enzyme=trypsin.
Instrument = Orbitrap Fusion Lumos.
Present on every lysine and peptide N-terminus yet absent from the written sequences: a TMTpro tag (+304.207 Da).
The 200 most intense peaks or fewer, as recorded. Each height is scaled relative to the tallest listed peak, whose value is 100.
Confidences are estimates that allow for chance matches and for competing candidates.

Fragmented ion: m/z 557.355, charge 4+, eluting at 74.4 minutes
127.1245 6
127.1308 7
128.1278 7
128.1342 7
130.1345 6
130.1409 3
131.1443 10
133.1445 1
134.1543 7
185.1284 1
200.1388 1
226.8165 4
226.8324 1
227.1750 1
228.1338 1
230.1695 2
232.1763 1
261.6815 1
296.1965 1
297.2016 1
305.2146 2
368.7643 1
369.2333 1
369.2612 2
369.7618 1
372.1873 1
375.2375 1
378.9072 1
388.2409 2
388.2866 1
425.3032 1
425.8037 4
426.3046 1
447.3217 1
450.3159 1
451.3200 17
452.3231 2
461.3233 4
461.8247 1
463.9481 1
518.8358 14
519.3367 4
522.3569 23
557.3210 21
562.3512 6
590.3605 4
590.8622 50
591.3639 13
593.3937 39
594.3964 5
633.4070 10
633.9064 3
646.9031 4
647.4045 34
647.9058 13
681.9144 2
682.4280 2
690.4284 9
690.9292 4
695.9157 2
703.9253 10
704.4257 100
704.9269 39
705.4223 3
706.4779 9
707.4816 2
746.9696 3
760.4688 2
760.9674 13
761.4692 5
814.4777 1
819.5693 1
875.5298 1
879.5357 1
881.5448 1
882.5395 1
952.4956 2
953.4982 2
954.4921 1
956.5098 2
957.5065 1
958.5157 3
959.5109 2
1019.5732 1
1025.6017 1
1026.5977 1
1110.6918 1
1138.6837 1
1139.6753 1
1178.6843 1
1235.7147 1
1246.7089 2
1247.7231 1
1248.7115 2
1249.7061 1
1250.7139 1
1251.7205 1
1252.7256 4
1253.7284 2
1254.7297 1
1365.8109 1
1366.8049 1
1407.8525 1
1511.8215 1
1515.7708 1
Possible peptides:
1. KLADSGLNIIAAK - very strong, 99%
Mods: only the fixed ones
Calculated monoisotopic mass: 2225.3929 Da
Share of listed intensity explained: 79%
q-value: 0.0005
Observed mass: 2225.391 Da
Residues whose order the peaks leave open: none
Fragment assignments: 704.4257 b8++, 590.8622 b6++, 704.9269 b8++ 13C, 593.3937 y3, 647.4045 b7++, 522.3569 y2, 451.3200 y1, 518.8358 b4++, 760.9674 b9++, 591.3639 b6++ 13C, 647.9058 b7++ 13C, 131.1443 reporter ion, 706.4779 y4, 128.1278 reporter ion, 134.1543 reporter ion, 128.1342 reporter ion, 127.1308 reporter ion, 127.1245 reporter ion, 562.3512 b5++, 130.1345 reporter ion, 761.4692 b9++ 13C, 594.3964 y3 13C, 425.8037 b2++, 519.3367 b4++ 13C, 461.3233 b3++, 705.4223 b8++ 13C2, 130.1409 reporter ion, 369.2612 b1++, 707.4816 y4 13C, 695.9157 b8-NH3++, 305.2146 whole tag, 452.3231 y1 13C, 185.1284 internal LA, 228.1338 internal LN, 133.1445 reporter ion, 200.1388 internal LN-CO, 461.8247 b3++ 13C, 426.3046 b2++ 13C, 369.7618 b1++ 13C, 261.6815 y2++, 372.1873 internal SGLN, 819.5693 y5, 1407.8525 b8, 227.1750 internal II, 879.5357 b12-H2O++